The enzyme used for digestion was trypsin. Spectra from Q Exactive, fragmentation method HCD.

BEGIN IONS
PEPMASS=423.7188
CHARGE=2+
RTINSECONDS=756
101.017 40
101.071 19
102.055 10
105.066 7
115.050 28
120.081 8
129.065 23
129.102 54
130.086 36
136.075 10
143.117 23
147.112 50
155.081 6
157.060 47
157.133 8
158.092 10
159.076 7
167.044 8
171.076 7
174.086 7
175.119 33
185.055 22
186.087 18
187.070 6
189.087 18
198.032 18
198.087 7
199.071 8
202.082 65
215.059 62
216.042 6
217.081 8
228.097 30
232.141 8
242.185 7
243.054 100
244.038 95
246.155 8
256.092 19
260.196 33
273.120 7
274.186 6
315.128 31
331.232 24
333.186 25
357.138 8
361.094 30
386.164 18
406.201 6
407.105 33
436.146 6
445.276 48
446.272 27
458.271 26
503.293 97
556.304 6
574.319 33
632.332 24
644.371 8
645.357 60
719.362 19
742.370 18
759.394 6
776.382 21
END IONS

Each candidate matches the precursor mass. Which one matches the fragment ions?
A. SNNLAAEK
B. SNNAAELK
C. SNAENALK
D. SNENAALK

(C)
Ion types: b and y; matched: 4 for A, 5 for B, 9 for C and 6 for D.

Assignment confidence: firm
Fragment ions: 102.06 = immonium E, 129.10 = y1-H2O+, 130.09 = y1-NH3+, 147.11 = y1+, 174.09 = a2+, 185.06 = b2-NH3+, 202.08 = b2+, 242.19 = y2-H2O+, 256.09 = b3-NH3+, 260.20 = y2+, 273.12 = b3+, 315.13 = int. NAE, 331.23 = y3+, 386.16 = int. AENA, 445.28 = y4+, 556.30 = y5-H2O+, 574.32 = y5+, 645.36 = y6+, 742.37 = y7-NH3+, 759.39 = y7+
Probable second peptide in the scan: AGSEGLSAR (2+, m/z 424.22): 129.07 = b2+, 175.12 = y1+, 246.16 = y2+, 333.19 = y3+, 446.27 = y4+, 503.29 = y5+, 632.33 = y6+, 719.36 = y7+